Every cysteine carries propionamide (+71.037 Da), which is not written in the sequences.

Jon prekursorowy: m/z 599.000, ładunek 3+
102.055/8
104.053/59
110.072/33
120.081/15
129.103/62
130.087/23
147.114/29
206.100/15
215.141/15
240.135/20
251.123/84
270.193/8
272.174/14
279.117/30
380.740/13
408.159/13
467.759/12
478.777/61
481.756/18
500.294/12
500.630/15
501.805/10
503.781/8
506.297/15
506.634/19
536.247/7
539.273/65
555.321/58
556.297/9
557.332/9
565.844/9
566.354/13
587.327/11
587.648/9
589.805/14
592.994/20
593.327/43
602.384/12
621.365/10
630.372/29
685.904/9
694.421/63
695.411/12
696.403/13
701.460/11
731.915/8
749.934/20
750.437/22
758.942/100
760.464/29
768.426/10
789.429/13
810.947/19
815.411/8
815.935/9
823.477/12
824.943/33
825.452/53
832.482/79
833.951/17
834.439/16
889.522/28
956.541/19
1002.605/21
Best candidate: MFEKEKLESIRVSAK
Probability correct: 0.99
Modifications: none; Theoretical neutral mass: 1793.9710 Da; Matched intensity: 65%; Bonds covered: 10 of 14; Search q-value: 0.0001; Source protein: methylmalonyl-CoA mutase (SAMN02745219_00420, A0A1M6BJS7); Protein positions: 1-15; Precursor neutral mass: 1793.978 Da
Peaks accounted for: y1 = 147.114 | y7 = 760.464 | y7(2+) = 380.740 | y8 = 889.522 | y9 = 1002.605 | y9(2+) = 501.805 | y10(2+) = 565.844 | y11(2+) = 630.372 | y12(2+) = 694.421 | y13(2+) = 758.942 | y13(3+) = 506.297 | y14(2+) = 832.482 | y14(3+) = 555.321 | b2 = 279.117 | b3 = 408.159 | b4 = 536.247 | b13(2+) = 789.429 | b14(2+) = 824.943 | y1-H2O = 129.103 | y1-NH3 = 130.087 | y10-NH3(2+) = 557.332 | y11-H2O(2+) = 621.365 | y12-NH3(2+) = 685.904 | y13-H2O(2+) = 749.934 | y13-NH3(2+) = 750.437 | y14-H2O(2+) = 823.477 | b14-H2O(2+) = 815.935 | a2 = 251.123 | parent-H2O(3+) = 592.994 | parent-NH3(3+) = 593.327 | internal IR = 270.193 | E immonium = 102.055 | M immonium = 104.053 | F immonium = 120.081 | y13(3+) isotope = 506.634

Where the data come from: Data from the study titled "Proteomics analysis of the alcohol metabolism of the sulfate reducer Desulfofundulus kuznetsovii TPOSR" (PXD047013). Sample organism: Desulfofundulus sp. TPOSR. Conditions of this sample: strain: TPOSR (DSM 110707); genome: GCF_011393055.1; material: cells; treatment: lactate (20 mM) as electron donor; time: mid-exponential phase. The digest was prepared with trypsin. The measurements used Orbitrap Exploris 480 as the mass spectrometer and HCD for fragmentation.